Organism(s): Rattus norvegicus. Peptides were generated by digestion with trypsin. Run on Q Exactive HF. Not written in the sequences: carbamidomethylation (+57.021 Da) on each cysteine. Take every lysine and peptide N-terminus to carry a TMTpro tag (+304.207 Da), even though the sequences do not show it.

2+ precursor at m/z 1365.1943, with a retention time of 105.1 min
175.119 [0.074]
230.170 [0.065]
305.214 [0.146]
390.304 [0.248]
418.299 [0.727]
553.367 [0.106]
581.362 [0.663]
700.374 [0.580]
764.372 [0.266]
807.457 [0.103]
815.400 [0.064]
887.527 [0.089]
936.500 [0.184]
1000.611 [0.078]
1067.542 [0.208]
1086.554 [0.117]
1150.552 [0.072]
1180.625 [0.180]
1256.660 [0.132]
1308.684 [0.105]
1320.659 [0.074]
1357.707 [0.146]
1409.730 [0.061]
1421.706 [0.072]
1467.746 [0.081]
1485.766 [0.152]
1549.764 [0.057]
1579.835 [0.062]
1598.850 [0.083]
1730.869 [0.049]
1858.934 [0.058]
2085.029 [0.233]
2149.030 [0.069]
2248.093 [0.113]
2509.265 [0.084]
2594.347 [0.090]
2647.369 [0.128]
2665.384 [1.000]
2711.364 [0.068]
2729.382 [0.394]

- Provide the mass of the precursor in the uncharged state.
  The value is 2728.374 Da, the product of (m/z − 1.00728) and 2.

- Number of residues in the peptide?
  22 residues.

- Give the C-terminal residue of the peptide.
  Arginine (R).

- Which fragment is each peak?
  175.119: y1 +R
764.372: y7
1150.552: y11
1320.659: y13 +GI
1421.706: y14 +T
1549.764: y15 +Q
2149.030: y20
418.299: b1 +I
581.362: b2 +Y
807.457: b4 +PE
936.500: b5 +E
1067.542: b6 +M
1180.625: b7 +I
1308.684: b8 +Q
1409.730: b9 +T
1579.835: b11 +GI
700.374: y7-CH4SO
815.400: y8-CH4SO
1086.554: y11-CH4SO
1256.660: y13-CH4SO
1357.707: y14-CH4SO
1485.766: y15-CH4SO
1598.850: y16-CH4SO
1858.934: y18-CH4SO
2085.029: y20-CH4SO
2248.093: y21-CH4SO
390.304: a1
553.367: a2
2729.382: parent
305.214: cleaved tag

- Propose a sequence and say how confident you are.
  IYPEEMIQTGISAIDGM[Oxidation]NSIAR
Confidence: confident

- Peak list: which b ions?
  b1, b2, b4, b5, b6, b7, b8, b9 and b11.

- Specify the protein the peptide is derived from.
  V-type proton ATPase subunit B, brain isoform (Atp6v1b2, P62815), residues 164 to 185.

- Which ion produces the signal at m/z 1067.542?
  Peak m/z 1067.542 -> b6: the first 6 residues (IYPEEM), charge 1+.

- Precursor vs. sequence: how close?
  Expected m/z 1365.1941; deviation +0.1 ppm.